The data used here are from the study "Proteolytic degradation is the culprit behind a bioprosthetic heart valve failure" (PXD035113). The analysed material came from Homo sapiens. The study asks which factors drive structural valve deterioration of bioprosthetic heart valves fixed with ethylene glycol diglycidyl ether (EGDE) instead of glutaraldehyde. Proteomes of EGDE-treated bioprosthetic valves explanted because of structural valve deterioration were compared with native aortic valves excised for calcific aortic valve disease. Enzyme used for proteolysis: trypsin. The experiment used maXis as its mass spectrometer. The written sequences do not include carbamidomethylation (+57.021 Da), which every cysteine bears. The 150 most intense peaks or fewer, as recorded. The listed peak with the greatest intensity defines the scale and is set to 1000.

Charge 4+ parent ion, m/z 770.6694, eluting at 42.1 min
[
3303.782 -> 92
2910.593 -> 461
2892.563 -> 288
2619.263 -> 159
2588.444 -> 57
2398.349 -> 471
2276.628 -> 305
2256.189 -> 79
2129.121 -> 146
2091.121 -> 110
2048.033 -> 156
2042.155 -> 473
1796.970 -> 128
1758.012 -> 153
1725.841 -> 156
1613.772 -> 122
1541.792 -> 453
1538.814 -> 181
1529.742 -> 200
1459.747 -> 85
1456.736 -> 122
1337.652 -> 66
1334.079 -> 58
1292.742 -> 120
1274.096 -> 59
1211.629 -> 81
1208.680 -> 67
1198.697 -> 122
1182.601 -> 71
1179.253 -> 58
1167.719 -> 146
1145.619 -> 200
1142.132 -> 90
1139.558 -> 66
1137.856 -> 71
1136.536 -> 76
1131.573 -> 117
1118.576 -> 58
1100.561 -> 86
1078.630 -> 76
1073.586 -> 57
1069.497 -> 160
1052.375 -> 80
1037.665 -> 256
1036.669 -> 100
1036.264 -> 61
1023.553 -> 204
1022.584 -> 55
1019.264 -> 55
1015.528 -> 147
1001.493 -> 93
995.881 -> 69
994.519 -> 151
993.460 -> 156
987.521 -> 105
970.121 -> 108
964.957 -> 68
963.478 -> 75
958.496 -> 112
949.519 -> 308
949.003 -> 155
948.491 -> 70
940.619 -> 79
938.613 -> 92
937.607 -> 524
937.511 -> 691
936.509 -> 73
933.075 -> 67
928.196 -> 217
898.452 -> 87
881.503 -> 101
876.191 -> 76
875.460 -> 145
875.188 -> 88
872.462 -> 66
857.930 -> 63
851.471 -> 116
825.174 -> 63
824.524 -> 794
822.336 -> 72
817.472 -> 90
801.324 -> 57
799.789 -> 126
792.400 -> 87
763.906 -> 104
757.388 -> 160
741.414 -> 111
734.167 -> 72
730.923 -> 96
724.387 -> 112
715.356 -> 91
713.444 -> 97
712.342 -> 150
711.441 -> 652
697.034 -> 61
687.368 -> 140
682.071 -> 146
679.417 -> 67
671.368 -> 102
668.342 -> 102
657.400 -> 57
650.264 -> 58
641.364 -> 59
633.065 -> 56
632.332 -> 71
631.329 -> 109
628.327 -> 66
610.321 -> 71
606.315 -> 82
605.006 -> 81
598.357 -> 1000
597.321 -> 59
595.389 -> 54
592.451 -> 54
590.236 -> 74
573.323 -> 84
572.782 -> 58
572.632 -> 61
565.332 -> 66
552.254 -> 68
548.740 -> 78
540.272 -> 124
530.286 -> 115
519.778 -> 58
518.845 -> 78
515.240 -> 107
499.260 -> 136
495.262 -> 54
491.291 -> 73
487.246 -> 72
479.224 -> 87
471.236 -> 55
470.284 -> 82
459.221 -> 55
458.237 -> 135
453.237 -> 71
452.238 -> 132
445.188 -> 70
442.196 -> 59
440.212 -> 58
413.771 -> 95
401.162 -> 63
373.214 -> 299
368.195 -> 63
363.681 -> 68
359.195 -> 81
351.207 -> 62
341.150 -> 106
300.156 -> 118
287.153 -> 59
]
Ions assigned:
* 373.214 = y3
* 598.357 = y5
* 711.441 = y6
* 824.524 = y7
* 937.607 = y8
* 1036.669 = y9
* 518.845 = y9++
* 1167.719 = y10
* 300.156 = b3
* 1023.553 = b10
* 792.400 = b15++
* 2256.189 = b21
* 2892.563 = y26-NH3
* 440.212 = b5-H2O
* 1118.576 = b11-H2O
* 453.237 = internal Q(-nh3)VLE
* 938.613 = y8 13C
Best match: VAEGTQ(-nh3)VLELP(ox)FKGDDITMVLILPKPEK
Probability: 35%